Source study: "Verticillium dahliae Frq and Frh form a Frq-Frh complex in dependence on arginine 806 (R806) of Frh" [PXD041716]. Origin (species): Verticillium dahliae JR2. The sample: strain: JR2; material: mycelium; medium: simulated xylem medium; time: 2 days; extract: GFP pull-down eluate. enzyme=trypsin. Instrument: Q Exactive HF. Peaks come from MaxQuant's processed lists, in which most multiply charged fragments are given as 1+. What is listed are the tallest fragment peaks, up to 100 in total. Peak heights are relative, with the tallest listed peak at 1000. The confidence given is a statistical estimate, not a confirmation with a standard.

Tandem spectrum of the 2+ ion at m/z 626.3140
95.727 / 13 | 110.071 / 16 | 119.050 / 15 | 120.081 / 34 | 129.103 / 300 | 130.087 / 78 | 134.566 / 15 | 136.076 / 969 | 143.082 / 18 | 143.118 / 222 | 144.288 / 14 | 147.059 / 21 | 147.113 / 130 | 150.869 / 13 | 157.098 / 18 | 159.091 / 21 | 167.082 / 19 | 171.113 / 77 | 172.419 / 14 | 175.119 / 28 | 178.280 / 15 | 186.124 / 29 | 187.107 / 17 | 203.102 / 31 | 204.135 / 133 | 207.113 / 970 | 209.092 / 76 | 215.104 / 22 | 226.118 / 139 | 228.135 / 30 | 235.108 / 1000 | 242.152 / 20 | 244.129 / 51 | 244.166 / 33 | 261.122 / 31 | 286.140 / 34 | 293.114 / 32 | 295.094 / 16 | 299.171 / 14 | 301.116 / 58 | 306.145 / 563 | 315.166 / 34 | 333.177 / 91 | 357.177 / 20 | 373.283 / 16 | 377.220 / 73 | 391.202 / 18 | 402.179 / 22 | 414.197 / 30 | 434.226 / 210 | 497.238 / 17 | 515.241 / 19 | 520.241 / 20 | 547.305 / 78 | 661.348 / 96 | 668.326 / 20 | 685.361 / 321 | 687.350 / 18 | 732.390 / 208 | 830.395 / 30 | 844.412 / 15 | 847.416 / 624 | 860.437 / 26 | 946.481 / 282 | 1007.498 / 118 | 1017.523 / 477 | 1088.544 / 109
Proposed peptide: YAAVDANLTEGK
Estimated confidence: almost certain
Mods: none; Elemental formula: C54H86N14O20; Matched intensity: 83%; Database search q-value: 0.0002; Source protein: homoisocitrate dehydrogenase (BJF96_g1131, A0A2J8D203); Residues: 323-334; Observed mass: 1250.613 Da; Cleavage: one end was not made by the enzyme; Order not shown by the fragments: Y1-A2
What each peak is:
ion	m/z
y_1-H2O	129.10
y_1-NH3	130.09
Imm-Y	136.08
internal AA	143.08
internal AV-CO	143.12
y_1	147.11
internal AV	171.11
y_2-H2O	186.12
y_2-NH3	187.11
y_2	204.14
a_2	207.11
internal VD	215.10
internal NL	228.14
b_2	235.11
internal AAV	242.15
internal AVD	286.14
internal ANL	299.17
internal DAN	301.12
b_3	306.15
y_3-H2O	315.17
y_3	333.18
internal AAVD	357.18
internal DANL	414.20
y_4	434.23
b_5	520.24
y_5	547.31
y_6	661.35
y_7	732.39
y_8-NH3	830.40
y_8	847.42
y_9	946.48
y_10	1017.52